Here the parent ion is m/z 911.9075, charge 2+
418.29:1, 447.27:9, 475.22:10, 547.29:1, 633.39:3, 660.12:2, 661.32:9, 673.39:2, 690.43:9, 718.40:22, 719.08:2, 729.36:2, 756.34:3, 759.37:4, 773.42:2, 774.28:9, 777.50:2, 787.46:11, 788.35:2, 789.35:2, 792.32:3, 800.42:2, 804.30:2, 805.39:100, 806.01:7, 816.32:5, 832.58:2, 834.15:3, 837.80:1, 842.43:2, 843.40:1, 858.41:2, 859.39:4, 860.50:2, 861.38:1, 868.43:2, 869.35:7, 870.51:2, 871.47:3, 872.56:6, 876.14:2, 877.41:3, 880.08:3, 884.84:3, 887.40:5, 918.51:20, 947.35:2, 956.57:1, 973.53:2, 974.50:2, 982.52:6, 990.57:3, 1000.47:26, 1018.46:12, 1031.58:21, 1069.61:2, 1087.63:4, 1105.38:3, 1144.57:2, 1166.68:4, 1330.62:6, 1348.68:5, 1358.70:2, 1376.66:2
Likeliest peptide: TGTTGQS[Formyl]GAESGTTEPSAR 20%; or EGGKDAC[Carbamidomethyl]KGDSGGPLSC[Carbamidomethyl]K 10%; or [Formyl]-TGTTGQSGAESGTTEPSAR 5%; or TGT[Formyl]TGQSGAESGTTEPSAR 5%; or other 60%
Precursor neutral mass: 1821.800 Da
Marked peaks for the first candidate: 718.40 -> b8+; 918.51 -> b10+; 690.43 -> a8+; 661.32 -> b7+; 887.40 -> y9-H2O+; 1087.63 -> y11-H2O+; 633.39 -> a7+; 1144.57 -> y12-H2O+; 789.35 -> b9+

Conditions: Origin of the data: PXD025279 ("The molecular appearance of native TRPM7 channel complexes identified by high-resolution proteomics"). Affinity purification with several anti-TRPM7 antibodies and label-free quantitative MS identified proteins that co-purify with native TRPM7 channels from rodent brain and HEK293 cells. Target-unrelated control antibodies and TRPM7 knockout cells served as negative controls. Enzymatic digestion was performed using trypsin. The instrument was LTQ Orbitrap Elite. Fragment m/z values are accurate only to about 0.5.